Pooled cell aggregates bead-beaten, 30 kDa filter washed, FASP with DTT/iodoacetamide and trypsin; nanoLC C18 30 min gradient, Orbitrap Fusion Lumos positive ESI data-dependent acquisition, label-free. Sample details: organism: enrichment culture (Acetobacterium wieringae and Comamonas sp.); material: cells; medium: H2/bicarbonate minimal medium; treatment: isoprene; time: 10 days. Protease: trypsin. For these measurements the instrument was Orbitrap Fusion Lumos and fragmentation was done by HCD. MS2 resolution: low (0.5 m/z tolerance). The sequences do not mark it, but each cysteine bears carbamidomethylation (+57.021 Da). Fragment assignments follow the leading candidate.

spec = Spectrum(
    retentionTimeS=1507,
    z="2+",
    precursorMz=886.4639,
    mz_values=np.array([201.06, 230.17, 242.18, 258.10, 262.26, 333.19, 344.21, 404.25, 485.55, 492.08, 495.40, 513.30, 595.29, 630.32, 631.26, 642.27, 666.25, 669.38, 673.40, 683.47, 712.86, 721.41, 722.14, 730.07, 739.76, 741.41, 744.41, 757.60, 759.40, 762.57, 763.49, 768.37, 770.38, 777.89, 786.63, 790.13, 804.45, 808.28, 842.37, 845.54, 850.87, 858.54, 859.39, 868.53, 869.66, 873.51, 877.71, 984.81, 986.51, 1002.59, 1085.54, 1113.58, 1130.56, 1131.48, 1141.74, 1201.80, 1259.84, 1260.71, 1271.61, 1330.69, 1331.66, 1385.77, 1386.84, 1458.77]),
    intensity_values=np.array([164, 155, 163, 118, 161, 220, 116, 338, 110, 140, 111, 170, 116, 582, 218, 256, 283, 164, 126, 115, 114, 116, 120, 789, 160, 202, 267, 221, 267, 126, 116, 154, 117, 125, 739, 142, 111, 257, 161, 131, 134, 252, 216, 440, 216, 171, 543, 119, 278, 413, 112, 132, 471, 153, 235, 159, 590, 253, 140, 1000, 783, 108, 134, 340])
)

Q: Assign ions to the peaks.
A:
673.40 → y5
744.41 → y6
873.51 → y7
1002.59 → y8
1130.56 → y9
1259.84 → y10
630.32 → y10 2+
1330.69 → y11
1458.77 → y12
730.07 → y12 2+
786.63 → y13 2+
850.87 → y14 2+
201.06 → b2
513.30 → b5
642.27 → b6
770.38 → b7
1113.58 → y9-NH3
495.40 → b5-H2O
877.71 → parent-H2O 2+
1131.48 → y9 iso1
1260.71 → y10 iso1
1331.66 → y11 iso1

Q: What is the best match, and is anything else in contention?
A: AELKAEQEEAQKIER
Confidence: secure, 99%